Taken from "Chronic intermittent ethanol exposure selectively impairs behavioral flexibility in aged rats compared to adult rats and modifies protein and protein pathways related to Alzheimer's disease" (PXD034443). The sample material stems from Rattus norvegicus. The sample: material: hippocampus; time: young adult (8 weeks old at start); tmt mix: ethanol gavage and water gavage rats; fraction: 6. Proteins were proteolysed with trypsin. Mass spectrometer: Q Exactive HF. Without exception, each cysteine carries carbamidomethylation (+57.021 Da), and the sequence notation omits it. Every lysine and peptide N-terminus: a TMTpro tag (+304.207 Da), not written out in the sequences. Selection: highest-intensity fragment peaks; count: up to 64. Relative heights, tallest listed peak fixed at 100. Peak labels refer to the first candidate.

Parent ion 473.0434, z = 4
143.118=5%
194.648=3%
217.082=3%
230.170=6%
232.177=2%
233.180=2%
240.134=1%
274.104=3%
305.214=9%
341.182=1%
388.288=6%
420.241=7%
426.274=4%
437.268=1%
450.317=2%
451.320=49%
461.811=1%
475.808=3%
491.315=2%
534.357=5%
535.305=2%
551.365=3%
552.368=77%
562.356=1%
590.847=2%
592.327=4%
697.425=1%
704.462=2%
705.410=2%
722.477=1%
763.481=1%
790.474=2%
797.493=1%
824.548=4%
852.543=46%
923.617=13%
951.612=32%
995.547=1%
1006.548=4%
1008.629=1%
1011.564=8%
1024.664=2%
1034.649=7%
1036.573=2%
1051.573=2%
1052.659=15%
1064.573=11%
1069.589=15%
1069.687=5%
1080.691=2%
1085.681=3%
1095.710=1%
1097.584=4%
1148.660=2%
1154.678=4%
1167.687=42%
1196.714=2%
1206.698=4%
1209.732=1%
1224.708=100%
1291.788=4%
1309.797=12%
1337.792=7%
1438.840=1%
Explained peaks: 451.320 (y1 +K) | 552.368 (y2 +T) | 722.477 (y4 +GI) | 420.241 (b1 +D) | 852.543 (b2 +K) | 951.612 (b3 +V) | 1052.659 (b4 +T) | 1167.687 (b5 +D) | 1224.708 (b6 +G) | 1337.792 (b7 +I) | 1438.840 (b8 +T) | 534.357 (y2-H2O) | 704.462 (y4-H2O) | 1034.649 (b4-H2O) | 1206.698 (b6-H2O) | 824.548 (a2) | 923.617 (a3) | 1024.664 (a4) | 1196.714 (a6) | 1309.797 (a7) | 217.082 (int. TD) | 274.104 (int. TDG) | 305.214 (tag ion)
Hits:
1) DKVTDGITK - 0.99
Mods: only the fixed ones | Molecular formula: C65[13C]21H148N14[15N]6O25 | Calculated mass: 1888.1451 Da | Precursor error: -0.3 ppm | Explained intensity: 77% | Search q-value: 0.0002 | Taxon: Rattus norvegicus